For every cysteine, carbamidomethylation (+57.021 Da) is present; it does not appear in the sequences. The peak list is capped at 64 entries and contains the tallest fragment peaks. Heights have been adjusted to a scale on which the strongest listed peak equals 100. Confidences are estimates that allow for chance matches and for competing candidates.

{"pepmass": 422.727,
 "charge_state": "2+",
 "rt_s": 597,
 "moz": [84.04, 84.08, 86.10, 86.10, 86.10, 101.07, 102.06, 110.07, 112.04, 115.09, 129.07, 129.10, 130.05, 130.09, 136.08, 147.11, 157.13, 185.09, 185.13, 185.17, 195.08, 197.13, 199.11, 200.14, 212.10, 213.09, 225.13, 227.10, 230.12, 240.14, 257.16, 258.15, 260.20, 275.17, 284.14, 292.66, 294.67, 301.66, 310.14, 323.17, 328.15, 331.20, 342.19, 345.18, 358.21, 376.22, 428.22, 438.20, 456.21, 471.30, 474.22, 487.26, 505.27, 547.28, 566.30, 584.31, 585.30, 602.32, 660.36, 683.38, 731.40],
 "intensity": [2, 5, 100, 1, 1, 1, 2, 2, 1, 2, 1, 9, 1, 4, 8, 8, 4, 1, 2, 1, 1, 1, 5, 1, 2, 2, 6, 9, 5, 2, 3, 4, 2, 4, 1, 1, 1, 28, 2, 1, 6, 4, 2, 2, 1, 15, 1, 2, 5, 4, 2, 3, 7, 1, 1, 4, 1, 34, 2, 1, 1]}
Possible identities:
  [Acetyl]-SIPETQK: 99%
Chemical formula: C36H61N9O14
Explained intensity: 81%
Bonds covered: 6 of 6
What each peak is: 84.04: imm. E-H2O | 84.08: imm. K-NH3 | 86.10: imm. L/I | 101.07: imm. Q | 102.06: a1 | 129.10: y1-H2O | 130.05: b1 | 130.09: y1-NH3 | 147.11: y1 | 199.11: int(PE-CO) | 212.10: int(TQ-H2O) | 225.13: b2-H2O | 227.10: int(PE) | 230.12: int(TQ) | 257.16: y2-H2O | 258.15: y2-NH3 | 275.17: y2 | 292.66: y5-H2O²⁺ | 301.66: y5²⁺ | 310.14: int(PET-H2O) | 328.15: int(PET) | 358.21: y3-H2O | 376.22: y3 | 456.21: int(PETQ) | 487.26: y4-H2O | 505.27: y4 | 584.31: y5-H2O | 585.30: y5-NH3 | 602.32: y5

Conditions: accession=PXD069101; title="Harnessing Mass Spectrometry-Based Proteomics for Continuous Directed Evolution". This one is from Saccharomyces cerevisiae. Sample details: method: nano C18 LC, Orbitrap Fusion DDA, label-free. Protein digestion was performed with trypsin. Spectra were acquired by HCD fragmentation.